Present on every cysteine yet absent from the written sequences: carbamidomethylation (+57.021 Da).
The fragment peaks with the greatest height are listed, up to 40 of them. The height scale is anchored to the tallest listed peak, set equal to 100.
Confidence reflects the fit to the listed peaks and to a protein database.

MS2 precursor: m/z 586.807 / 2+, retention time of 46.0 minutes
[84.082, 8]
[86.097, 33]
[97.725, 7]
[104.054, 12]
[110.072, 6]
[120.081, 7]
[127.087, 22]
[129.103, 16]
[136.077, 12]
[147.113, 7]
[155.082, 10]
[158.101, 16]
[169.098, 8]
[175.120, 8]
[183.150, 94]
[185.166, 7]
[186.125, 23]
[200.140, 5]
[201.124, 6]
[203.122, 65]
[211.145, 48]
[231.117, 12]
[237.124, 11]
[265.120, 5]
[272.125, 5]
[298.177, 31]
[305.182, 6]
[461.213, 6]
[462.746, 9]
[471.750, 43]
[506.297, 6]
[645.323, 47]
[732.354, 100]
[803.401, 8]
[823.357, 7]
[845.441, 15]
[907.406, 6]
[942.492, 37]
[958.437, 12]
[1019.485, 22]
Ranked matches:
1. MVPISPAGDASK: secure, 99%
PTMs: none | Elemental formula: C50H85N13O17S | Theoretical neutral mass: 1171.5907 Da | Explained intensity: 74% | Cleavages seen: 6 of 11 | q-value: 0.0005 | Source protein: Calponin-homology (CH) domain-containing protein (NEMVEDRAFT_v1g239614, A7RNL3) | Observed mass: 1171.599 Da | Termini: one end was not made by the enzyme | Order not shown by the fragments: M1-V2, P6-D9, A10-S11
Marked peaks:
147.113 → y1+
305.182 → y3+
645.323 → y7+
732.354 → y8+
845.441 → y9+
942.492 → y10+
471.750 → y10++
231.117 → b2+
129.103 → y1-H2O+
462.746 → y10-H2O++
203.122 → a2+
169.098 → internal PA
183.150 → internal PI-CO
201.124 → internal IS
211.145 → internal PI
298.177 → internal PIS
84.082 → immonium K-NH3
86.097 → immonium L/I
104.054 → immonium M

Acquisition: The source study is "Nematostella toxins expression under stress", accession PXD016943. Sample organism: Nematostella vectensis. Cleavage enzyme: trypsin. Tandem mass spectra were obtained on Q Exactive by means of HCD fragmentation.